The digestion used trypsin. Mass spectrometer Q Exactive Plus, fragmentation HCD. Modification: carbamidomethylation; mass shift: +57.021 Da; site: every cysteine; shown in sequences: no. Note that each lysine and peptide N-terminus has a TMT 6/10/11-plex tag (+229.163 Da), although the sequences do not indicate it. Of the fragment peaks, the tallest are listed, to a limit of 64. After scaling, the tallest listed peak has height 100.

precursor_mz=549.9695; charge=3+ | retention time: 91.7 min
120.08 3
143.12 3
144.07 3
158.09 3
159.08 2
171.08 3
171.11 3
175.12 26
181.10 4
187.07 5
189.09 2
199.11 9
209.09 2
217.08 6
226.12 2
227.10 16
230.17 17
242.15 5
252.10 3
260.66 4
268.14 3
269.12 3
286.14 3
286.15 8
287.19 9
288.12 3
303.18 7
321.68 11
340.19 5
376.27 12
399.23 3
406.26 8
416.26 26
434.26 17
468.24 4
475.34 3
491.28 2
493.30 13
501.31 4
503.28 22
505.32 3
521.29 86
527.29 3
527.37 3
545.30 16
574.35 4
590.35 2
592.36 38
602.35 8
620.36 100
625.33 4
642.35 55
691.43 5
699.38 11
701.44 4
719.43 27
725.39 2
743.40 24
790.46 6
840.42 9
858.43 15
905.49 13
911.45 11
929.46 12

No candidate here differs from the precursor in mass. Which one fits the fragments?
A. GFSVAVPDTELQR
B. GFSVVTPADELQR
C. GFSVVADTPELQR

Answer: C

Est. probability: 99%
Fragment assignments:
120.08	Imm-F
143.12	int VA-CO
158.09	y1-NH3
159.08	int AD-CO
171.11	int VA
175.12	y1
181.10	int TP-H2O
187.07	int AD
189.09	int DT-CO
199.11	int TP
209.09	int PE-H2O
217.08	int DT
227.10	int PE
230.17	cleaved tag
242.15	int LQ
286.14	int VAD
286.15	y2-NH3
287.19	b1
288.12	int ADT
303.18	y2
321.68	y5^2
340.19	int PEL
399.23	y3-NH3
406.26	a2
416.26	y3
434.26	b2
468.24	int PELQ
493.30	a3
503.28	b3-H2O
521.29	b3
527.29	y4-H2O
545.30	y4
592.36	a4
602.35	b4-H2O
620.36	b4
625.33	y5-NH3
642.35	y5
691.43	a5
719.43	b5
725.39	y6-H2O
743.40	y6
790.46	b6
840.42	y7-H2O
858.43	y7
905.49	b7
911.45	y8-H2O
929.46	y8